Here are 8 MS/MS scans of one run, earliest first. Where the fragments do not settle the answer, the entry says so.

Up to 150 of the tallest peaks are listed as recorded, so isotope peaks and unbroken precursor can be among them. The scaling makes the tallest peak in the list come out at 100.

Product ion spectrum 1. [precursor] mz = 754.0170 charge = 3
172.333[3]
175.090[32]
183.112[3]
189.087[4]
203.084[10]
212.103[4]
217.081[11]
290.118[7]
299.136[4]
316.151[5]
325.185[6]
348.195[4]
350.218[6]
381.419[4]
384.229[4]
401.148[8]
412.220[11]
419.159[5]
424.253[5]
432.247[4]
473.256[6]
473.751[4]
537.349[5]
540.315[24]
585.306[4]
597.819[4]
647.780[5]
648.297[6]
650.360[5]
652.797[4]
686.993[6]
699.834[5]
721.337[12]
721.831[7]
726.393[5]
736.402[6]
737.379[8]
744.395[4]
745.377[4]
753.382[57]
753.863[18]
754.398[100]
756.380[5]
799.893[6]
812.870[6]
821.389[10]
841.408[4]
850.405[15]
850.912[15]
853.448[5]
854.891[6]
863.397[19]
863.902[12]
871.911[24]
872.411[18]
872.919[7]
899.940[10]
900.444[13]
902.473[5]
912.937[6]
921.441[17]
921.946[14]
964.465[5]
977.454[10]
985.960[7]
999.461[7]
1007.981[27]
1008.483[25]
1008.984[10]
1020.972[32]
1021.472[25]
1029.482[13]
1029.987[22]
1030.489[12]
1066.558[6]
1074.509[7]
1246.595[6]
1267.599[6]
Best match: AMSEVTSLHEDDWR[Deamidated]SRPSR
ID confidence: 0.70
Could also be: AMSEVTSLHEDDWRSR[Deamidated]PSR - 0.15
Localization is not certain.
Fragment assignments for the leading candidate:
m/z 175.090: a2
m/z 1020.972: y17-NH3^2
m/z 1021.472: y17-NH3^2 13C
m/z 871.911: y14^2
m/z 1029.987: y17^2 13C
m/z 863.397: y14-NH3^2
m/z 872.411: y14^2 13C
m/z 921.441: y15^2
m/z 921.946: y15^2 13C
m/z 1029.482: y17^2
m/z 721.337: y11^2
m/z 1030.489: y17^2 13C2
m/z 863.902: y14-NH3^2 13C
m/z 217.081: internal SE
m/z 821.389: y13^2
m/z 977.454: y16-NH3^2
m/z 203.084: b2
m/z 401.148: b4-H2O
m/z 985.960: y16^2
m/z 872.919: y14^2 13C2
m/z 290.118: b3
m/z 912.937: y15-NH3^2
m/z 473.256: y7^2
m/z 812.870: y13-NH3^2
m/z 419.159: b4
m/z 316.151: internal SEV
m/z 189.087: internal TS
m/z 585.306: y5-NH3
m/z 652.797: y10^2

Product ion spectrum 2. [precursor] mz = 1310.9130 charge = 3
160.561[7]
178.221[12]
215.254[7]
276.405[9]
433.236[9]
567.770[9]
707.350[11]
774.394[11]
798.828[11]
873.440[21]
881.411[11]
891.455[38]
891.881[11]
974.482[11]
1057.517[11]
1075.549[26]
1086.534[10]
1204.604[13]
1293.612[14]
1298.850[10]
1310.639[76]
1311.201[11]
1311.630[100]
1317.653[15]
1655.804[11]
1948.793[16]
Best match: LRNEDYHDYSSTDVSPEESPSEGLNNLSSPGSYQR isolated at M+1
ID confidence: 0.60
Could also be: n/a
Fragment assignments:
m/z 1317.653: y12-H2O
m/z 798.828: b13^2
m/z 881.411: y8
m/z 707.350: y6
m/z 891.881: b15^2

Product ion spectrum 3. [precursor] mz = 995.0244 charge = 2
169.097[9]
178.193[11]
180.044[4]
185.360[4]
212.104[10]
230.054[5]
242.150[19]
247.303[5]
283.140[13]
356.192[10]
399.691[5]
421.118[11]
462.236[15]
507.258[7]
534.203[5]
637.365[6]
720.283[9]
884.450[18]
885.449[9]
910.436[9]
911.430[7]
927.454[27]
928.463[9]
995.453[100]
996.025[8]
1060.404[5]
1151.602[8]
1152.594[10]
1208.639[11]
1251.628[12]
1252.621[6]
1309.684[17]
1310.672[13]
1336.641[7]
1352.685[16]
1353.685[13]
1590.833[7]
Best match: LQNPAITGPAVPYSR[Deamidated]EFK
ID confidence: 0.30
Could also be: n/a
Fragment assignments:
m/z 927.454: y7
m/z 242.150: b2
m/z 1352.685: y12
m/z 1353.685: y12 13C
m/z 283.140: internal NPA
m/z 1251.628: y11
m/z 356.192: b3
m/z 928.463: y7 13C
m/z 910.436: y7-NH3
m/z 507.258: b5-NH3
m/z 1252.621: y11 13C
m/z 637.365: b6

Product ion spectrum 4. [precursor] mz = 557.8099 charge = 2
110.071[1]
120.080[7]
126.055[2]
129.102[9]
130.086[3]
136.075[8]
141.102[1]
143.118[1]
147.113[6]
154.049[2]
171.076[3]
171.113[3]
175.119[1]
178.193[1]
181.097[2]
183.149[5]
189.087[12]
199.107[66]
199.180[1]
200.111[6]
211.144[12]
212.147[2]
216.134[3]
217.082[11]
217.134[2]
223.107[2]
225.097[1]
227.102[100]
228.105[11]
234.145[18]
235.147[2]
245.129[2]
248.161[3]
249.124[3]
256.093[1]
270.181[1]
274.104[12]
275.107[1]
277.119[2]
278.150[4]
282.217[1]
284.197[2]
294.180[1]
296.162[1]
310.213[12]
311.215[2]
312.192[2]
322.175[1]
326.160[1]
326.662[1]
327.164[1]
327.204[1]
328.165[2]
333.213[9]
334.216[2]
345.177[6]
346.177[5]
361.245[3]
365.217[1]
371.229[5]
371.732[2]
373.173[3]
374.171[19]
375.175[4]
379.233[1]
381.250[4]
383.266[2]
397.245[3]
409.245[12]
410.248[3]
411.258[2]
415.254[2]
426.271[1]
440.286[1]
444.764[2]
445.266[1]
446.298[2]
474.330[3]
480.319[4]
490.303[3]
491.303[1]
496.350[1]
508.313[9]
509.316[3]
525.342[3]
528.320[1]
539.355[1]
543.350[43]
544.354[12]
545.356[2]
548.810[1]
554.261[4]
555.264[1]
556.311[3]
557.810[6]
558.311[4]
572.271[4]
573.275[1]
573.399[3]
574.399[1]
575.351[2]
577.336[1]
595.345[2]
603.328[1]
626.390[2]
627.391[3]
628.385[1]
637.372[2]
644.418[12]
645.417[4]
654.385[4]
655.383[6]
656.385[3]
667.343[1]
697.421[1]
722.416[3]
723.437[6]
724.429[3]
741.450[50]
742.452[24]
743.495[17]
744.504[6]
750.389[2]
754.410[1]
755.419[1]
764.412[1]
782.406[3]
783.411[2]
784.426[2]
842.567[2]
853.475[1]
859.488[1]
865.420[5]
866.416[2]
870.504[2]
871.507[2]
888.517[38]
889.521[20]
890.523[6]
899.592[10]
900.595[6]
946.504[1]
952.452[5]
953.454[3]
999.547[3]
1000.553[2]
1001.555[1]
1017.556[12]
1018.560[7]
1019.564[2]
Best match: PEFPTPLVSK
ID confidence: 0.99
Could also be: n/a
Fragment assignments:
m/z 227.102: b2
m/z 199.107: a2
m/z 741.450: y7
m/z 543.350: y5
m/z 888.517: y8
m/z 742.452: y7 13C
m/z 889.521: y8 13C
m/z 374.171: b3
m/z 234.145: y2
m/z 544.354: y5 13C
m/z 409.245: internal PTPL
m/z 310.213: internal PLV
m/z 211.144: internal PL
m/z 1017.556: y9
m/z 228.105: b2 13C
m/z 333.213: y3
m/z 508.313: internal PTPLV
m/z 129.102: y1-H2O
m/z 1018.560: y9 13C
m/z 120.080: F immonium
m/z 723.437: y7-H2O
m/z 557.810: prec^2
m/z 147.113: y1
m/z 200.111: a2 13C
m/z 890.523: y8 13C2
m/z 371.229: y7^2
m/z 346.177: internal FPT
m/z 183.149: internal PL-CO
m/z 375.175: b3 13C
m/z 558.311: prec^2 13C
m/z 572.271: b5
m/z 278.150: internal PTP-H2O
m/z 554.261: b5-H2O
m/z 782.406: b7
m/z 216.134: y2-H2O
m/z 397.245: internal PLVS
m/z 130.086: y1-NH3
m/z 999.547: y9-H2O
m/z 724.429: y7-NH3
m/z 509.316: internal PTPLV 13C
m/z 525.342: y5-H2O
m/z 249.124: internal EF-CO
m/z 410.248: internal PTPL 13C
m/z 783.411: b7 13C
m/z 870.504: y8-H2O
m/z 545.356: y5 13C2
m/z 444.764: y8^2
m/z 217.134: internal FP-CO
m/z 311.215: internal PLV 13C
m/z 245.129: internal FP
m/z 1019.564: y9 13C2
m/z 626.390: y6-H2O
m/z 1000.553: y9-H2O 13C
m/z 312.192: internal TPL
m/z 371.732: y7^2 13C
m/z 595.345: internal PTPLVS
m/z 334.216: y3 13C
m/z 411.258: internal TPLV
m/z 446.298: y4
m/z 328.165: internal FPT-H2O
m/z 235.147: y2 13C
m/z 277.119: internal EF
m/z 871.507: y8-H2O 13C
m/z 212.147: internal PL 13C
m/z 548.810: prec-H2O^2
m/z 754.410: a7
m/z 1001.555: y9-H2O 13C2
m/z 573.275: b5 13C
m/z 755.419: a7 13C
m/z 296.162: internal PTP
m/z 555.264: b5-H2O 13C
m/z 294.180: internal TPL-H2O
m/z 445.266: y8^2 13C

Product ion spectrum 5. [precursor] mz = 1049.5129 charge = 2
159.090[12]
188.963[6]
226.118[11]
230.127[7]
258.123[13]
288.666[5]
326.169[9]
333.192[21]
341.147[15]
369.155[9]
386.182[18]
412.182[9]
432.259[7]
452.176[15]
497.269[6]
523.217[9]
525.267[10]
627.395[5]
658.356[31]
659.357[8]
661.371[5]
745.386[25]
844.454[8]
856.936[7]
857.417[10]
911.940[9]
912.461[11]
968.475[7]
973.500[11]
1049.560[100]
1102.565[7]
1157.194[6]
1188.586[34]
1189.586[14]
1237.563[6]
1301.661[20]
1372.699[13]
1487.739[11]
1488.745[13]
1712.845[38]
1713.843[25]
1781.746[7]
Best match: WAQPQDALSQEVSPEVWK
ID confidence: 0.99
Could also be: n/a
Fragment assignments:
m/z 1712.845: y15
m/z 1188.586: y10
m/z 658.356: y5
m/z 745.386: y6
m/z 1713.843: y15 13C
m/z 333.192: y2
m/z 1301.661: y11
m/z 386.182: b3
m/z 341.147: internal PQD
m/z 1189.586: y10 13C
m/z 258.123: b2
m/z 1488.745: y13 13C
m/z 1372.699: y12
m/z 159.090: W immonium
m/z 973.500: y8
m/z 1487.739: y13
m/z 226.118: internal QP
m/z 525.267: internal PQDAL
m/z 911.940: y16-H2O^2
m/z 412.182: internal PQDA
m/z 326.169: internal PEV
m/z 369.155: b3-NH3
m/z 659.357: y5 13C
m/z 844.454: y7
m/z 432.259: y3
m/z 230.127: a2
m/z 856.936: y15^2

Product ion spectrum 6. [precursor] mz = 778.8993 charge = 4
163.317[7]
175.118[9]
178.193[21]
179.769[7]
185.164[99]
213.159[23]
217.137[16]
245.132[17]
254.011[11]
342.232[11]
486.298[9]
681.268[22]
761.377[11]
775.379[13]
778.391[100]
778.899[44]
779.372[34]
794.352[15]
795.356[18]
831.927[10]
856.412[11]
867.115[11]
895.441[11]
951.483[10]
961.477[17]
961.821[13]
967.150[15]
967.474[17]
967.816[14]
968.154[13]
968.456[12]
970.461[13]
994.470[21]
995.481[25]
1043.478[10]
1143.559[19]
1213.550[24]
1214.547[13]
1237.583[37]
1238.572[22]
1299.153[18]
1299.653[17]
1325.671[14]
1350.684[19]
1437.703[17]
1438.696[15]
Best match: VLGGTSPTLSHSSSLLHSLGSVTVLC[Carbamidomethyl]C[Carbamidomethyl]VDK isolated at M+1
ID confidence: 0.90
Could also be: n/a
Fragment assignments:
m/z 185.164: a2
m/z 1237.583: y11
m/z 995.481: y8 13C
m/z 213.159: b2
m/z 681.268: y5
m/z 994.470: y8
m/z 1350.684: y12
m/z 1143.559: y21^2
m/z 1299.153: y24^2
m/z 795.356: y6 13C
m/z 1437.703: y13
m/z 1299.653: y24^2 13C
m/z 1438.696: y13 13C
m/z 794.352: y6
m/z 967.150: y28^3
m/z 895.441: y25^3

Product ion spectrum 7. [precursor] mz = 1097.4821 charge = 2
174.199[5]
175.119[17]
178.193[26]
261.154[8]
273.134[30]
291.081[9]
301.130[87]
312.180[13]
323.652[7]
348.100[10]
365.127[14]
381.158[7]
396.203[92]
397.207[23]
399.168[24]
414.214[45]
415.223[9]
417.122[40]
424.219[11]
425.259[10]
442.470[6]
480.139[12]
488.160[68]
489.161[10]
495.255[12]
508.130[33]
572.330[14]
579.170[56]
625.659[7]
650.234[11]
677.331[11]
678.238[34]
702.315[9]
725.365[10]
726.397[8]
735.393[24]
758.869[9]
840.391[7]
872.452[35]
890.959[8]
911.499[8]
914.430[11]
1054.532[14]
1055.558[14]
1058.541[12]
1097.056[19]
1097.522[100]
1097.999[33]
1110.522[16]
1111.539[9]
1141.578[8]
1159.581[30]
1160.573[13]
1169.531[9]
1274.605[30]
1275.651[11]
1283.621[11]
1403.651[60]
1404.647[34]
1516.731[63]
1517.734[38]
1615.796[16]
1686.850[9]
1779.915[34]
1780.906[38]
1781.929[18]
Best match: C[Pyro-carbamidomethyl]FGC[Carbamidomethyl]AVIEDTWHYFLHR
ID confidence: 0.75
Could also be: n/a
Fragment assignments:
m/z 301.130: internal HY
m/z 1516.731: y11
m/z 1403.651: y10
m/z 579.170: b5
m/z 1517.734: y11 13C
m/z 872.452: y6
m/z 1404.647: y10 13C
m/z 678.238: b6
m/z 508.130: b4
m/z 1274.605: y9
m/z 1159.581: y8
m/z 273.134: internal HY-CO
m/z 735.393: y5
m/z 175.119: y1
m/z 1615.796: y12
m/z 365.127: internal FGC[Carbamidomethyl]
m/z 572.330: y4
m/z 312.180: y2
m/z 480.139: a4
m/z 1058.541: y7
m/z 348.100: b3
m/z 425.259: y3
m/z 758.869: y11^2
m/z 291.081: b2
m/z 1686.850: y13
m/z 1141.578: y8-H2O

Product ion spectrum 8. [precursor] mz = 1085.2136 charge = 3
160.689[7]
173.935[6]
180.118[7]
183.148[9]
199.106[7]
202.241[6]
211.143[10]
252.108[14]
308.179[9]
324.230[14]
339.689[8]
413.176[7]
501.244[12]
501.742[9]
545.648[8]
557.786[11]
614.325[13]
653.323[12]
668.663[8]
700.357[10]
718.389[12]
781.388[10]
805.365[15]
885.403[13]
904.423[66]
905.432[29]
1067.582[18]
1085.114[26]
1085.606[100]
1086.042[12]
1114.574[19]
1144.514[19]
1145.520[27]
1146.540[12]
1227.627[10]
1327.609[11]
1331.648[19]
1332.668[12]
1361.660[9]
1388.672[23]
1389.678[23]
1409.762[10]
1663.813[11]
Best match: HNPGGPSSAVPLLLSYFQGPEAGPVHLFTTY
ID confidence: 0.90
Could also be: n/a
Fragment assignments:
m/z 904.423: b10
m/z 905.432: b10 13C
m/z 1389.678: y13 13C
m/z 1388.672: y13
m/z 1331.648: y12
m/z 1114.574: b12
m/z 805.365: b9
m/z 324.230: internal PLL
m/z 252.108: b2
m/z 614.325: b13^2
m/z 501.244: b11^2
m/z 1663.813: y15
m/z 557.786: b12^2
m/z 781.388: y6
m/z 1409.762: b15-H2O
m/z 211.143: internal PL
m/z 1227.627: b13
m/z 501.742: b11^2 13C
m/z 183.148: internal PL-CO

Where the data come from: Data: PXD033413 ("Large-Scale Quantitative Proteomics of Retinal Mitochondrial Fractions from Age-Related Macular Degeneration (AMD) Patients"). This sample is of Homo sapiens origin. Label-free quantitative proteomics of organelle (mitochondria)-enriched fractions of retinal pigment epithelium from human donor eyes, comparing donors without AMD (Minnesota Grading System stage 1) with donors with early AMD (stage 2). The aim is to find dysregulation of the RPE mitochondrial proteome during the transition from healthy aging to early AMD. Experimental condition: material: retinal pigment epithelium, organelle-enriched fraction; clinical group: early AMD (Minnesota Grading System stage 2). The protease here was trypsin. Instrument | Orbitrap Fusion Lumos.